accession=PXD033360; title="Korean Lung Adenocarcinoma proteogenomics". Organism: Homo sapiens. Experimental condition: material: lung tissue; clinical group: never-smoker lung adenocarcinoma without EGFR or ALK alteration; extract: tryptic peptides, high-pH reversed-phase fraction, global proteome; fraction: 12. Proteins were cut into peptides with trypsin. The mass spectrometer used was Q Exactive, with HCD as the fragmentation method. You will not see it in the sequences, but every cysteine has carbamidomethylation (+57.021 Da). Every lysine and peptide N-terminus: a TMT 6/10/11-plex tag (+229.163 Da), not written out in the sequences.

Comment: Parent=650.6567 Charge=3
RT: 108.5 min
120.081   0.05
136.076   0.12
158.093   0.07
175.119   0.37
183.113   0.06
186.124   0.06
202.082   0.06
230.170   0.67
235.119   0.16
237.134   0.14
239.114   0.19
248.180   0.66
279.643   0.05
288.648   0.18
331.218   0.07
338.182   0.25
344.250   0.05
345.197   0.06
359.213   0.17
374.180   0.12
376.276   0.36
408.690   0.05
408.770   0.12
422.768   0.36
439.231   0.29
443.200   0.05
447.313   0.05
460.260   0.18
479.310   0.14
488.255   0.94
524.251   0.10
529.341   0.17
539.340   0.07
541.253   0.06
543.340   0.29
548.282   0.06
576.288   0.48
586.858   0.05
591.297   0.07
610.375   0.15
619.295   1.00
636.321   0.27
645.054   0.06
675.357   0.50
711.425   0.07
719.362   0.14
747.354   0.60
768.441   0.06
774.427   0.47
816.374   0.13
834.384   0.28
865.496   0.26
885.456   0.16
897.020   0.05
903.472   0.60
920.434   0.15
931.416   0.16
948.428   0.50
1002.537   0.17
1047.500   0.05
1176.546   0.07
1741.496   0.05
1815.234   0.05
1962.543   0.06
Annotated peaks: 175.119: y1 +R | 338.182: y2 +Y | 439.231: y3 +T | 576.288: y4 +H | 288.648: y4^2 | 675.357: y5 +V | 774.427: y6 +V | 903.472: y7 +E | 1002.537: y8 +V | 359.213: b1 +E | 488.255: b2 +E | 619.295: b3 +M | 747.354: b4 +Q | 834.384: b5 +S | 948.428: b6 +N | 1047.500: b7 +V | 1176.546: b8 +E | 158.093: y1-17 | 279.643: y4-18^2 | 885.456: y7-18 | 816.374: b5-18 | 331.218: a1 | 460.260: a2 | 591.297: a3 | 719.362: a4 | 920.434: a6 | 202.082: int. SN | 237.134: int. VH | 239.114: int. HT | 136.076: imm Y | 230.170: tag ion
Peptide: EEMQSNVEVVHTYR (very high)
PTMs: only the fixed ones | Mass error: -1.7 ppm | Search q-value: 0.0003 | Precursor neutral mass: 1948.948 Da